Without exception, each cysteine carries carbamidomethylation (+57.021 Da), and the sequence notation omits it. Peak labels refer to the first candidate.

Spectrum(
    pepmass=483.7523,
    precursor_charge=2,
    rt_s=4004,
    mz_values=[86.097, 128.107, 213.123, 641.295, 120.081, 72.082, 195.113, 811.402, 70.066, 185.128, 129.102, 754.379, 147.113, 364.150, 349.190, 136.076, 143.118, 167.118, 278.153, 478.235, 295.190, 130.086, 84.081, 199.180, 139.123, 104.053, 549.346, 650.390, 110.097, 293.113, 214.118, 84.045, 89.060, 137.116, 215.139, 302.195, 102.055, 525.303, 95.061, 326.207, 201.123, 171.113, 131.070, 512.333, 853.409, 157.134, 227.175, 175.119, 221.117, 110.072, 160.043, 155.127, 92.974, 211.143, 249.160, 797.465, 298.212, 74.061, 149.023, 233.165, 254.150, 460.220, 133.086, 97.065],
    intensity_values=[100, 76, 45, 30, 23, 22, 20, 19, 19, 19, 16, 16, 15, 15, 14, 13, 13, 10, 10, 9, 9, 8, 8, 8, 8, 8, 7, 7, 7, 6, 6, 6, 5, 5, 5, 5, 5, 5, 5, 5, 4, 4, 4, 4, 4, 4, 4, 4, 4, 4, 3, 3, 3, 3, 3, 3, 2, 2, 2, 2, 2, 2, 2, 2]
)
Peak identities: {"L/I immonium": 86.097, "a1": 128.107, "b2": 213.123, "y5": 641.295, "b2-H2O": 195.113, "y7": 811.402, "a2": 185.128, "y1-H2O": 129.102, "y6": 754.379, "y1": 147.113, "YEA internal": 364.150, "y3": 349.190, "Y immonium": 136.076, "GI-CO internal": 143.118, "y2": 278.153, "y4": 478.235, "y1-NH3": 130.086, "K-NH3 immonium": 84.081, "M immonium": 104.053, "YE internal": 293.113, "E-H2O immonium": 84.045, "E immonium": 102.055, "b3": 326.207, "GI internal": 171.113, "a3": 298.212, "y4-H2O": 460.220}
Candidate: [+42.0106]-LGIYEAMK [0.99]
PTMs: acetylation on the N-terminus | Formula: C44H71N9O13S | Protein match: Desmoplakin (DSP, P15924) | Protein positions: 2272-2279 | Protein's organism: Homo sapiens | Precursor neutral mass: 965.490 Da

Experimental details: The sample analysed here came from Homo sapiens. The study maps TNF-alpha signaling in A549 human lung carcinoma cells using SILAC-based quantitative proteomics: a phosphoproteome time course, ubiquitin remnant (diGly) profiling after 5 and 15 min TNF-alpha, and temporal pull-downs of the FLAG-TNF receptor signaling complex. A further SILAC pull-down compares the complex after SPATA2 knockdown with control siRNA. Each run holds a mix of SILAC-labelled conditions. Conditions of this sample: strain: A549; material: cells; treatment: TNF-alpha; extract: FLAG-TNF receptor complex pull-down, in-gel digestion; method: SILAC labelling; fraction: 7. The protease here was trypsin. Ions fragmented via HCD.